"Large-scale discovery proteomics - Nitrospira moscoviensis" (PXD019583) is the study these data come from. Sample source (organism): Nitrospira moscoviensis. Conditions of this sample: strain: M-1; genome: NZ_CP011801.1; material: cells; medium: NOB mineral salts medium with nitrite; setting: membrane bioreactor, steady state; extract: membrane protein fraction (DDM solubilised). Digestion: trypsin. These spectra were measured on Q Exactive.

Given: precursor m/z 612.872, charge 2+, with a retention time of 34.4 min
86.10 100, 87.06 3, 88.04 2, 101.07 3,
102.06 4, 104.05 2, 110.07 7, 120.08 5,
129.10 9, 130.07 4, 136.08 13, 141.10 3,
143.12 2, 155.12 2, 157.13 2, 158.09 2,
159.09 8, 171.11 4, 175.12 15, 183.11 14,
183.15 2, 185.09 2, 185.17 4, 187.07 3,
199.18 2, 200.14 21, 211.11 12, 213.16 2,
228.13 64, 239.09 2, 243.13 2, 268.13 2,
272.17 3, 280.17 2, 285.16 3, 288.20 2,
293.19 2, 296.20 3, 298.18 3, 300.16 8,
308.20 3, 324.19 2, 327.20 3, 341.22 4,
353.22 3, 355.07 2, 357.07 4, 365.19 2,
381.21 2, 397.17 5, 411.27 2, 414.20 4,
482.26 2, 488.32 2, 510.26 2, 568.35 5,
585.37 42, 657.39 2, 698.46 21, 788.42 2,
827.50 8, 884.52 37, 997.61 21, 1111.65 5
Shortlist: {"INLGELPSLLR": 0.99}
Chemical formula: C55H97N15O16
Calculated mass: 1223.7238 Da
Share of listed intensity explained: 77%
Bonds covered: 9 of 10
Protein: OmpA-like domain-containing protein (NITMOv2_0169, A0A0K2G6X2)
Measured neutral mass: 1223.729 Da
Order taken from the database: S8-L9
Assigned peaks: 86.10 is Imm-L/I | 87.06 is Imm-N | 102.06 is Imm-E | 143.12 is int(LG-CO) | 158.09 is y1-NH3 | 171.11 is int(LG) | 175.12 is y1 | 185.09 is int(PS) | 187.07 is int(GE) | 200.14 is a2 | 211.11 is b2-NH3 | 228.13 is b2 | 243.13 is int(EL) | 280.17 is int(LPS-H2O) | 285.16 is int(NLG) | 288.20 is y2 | 293.19 is y5++ | 298.18 is int(LPS) | 300.16 is int(LGE) | 324.19 is b3-NH3 | 341.22 is b3 | 381.21 is b4-NH3 | 414.20 is int(NLGE) | 488.32 is y4 | 510.26 is b5-NH3 | 568.35 is y5-NH3 | 585.37 is y5 | 698.46 is y6 | 827.50 is y7 | 884.52 is y8 | 997.61 is y9 | 1111.65 is y10